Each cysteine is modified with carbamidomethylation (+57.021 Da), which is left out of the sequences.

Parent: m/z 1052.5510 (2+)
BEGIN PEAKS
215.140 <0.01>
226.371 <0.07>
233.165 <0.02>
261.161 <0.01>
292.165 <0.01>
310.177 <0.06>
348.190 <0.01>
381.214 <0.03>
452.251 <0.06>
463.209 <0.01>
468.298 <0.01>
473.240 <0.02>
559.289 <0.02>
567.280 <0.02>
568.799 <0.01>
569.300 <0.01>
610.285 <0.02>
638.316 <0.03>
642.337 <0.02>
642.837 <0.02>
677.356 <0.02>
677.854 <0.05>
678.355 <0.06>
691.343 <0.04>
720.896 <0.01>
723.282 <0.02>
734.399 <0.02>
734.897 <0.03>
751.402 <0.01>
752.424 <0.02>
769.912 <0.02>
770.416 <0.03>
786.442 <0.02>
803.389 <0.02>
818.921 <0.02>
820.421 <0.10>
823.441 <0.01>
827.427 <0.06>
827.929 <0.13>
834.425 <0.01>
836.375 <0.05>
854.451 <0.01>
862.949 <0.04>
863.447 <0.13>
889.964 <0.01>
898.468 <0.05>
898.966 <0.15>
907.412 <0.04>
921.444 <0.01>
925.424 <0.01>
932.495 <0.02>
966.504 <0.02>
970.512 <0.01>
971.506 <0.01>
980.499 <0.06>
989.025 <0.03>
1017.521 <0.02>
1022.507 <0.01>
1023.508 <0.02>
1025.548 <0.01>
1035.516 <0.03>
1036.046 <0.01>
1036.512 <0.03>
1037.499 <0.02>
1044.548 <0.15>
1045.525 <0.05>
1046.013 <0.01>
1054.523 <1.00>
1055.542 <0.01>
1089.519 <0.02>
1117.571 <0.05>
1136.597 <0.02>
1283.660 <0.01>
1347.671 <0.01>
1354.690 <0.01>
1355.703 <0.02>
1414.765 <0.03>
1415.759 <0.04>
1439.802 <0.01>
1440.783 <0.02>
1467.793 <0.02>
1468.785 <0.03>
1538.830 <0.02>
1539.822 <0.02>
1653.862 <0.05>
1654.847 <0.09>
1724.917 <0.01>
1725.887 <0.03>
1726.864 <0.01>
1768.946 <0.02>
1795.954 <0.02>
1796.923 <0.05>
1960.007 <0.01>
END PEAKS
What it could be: {"ELYERPPHLFAIADAAYK": "90%"}
Molecular formula: C99H146N24O27
Calculated monoisotopic mass: 2103.0789 Da
Backbone bonds with an ion: 8 of 17
Ion assignments:
* 310.177 = y2
* 381.214 = y3
* 452.251 = y4
* 567.280 = y5
* 638.316 = y6
* 751.402 = y7
* 691.343 = b5
* 1022.507 = b8
* 677.356 = b11++
* 292.165 = y2-H2O
* 559.289 = b9-H2O++
* 215.140 = a2

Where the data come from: Source species: Homo sapiens. Conditions of this sample: strain: MCF7; material: cells; extract: pan-14-3-3 immunoprecipitation. Digestion of the proteins employed trypsin. The peptide ions were fragmented by HCD; the mass spectrometer was Orbitrap Exploris 480.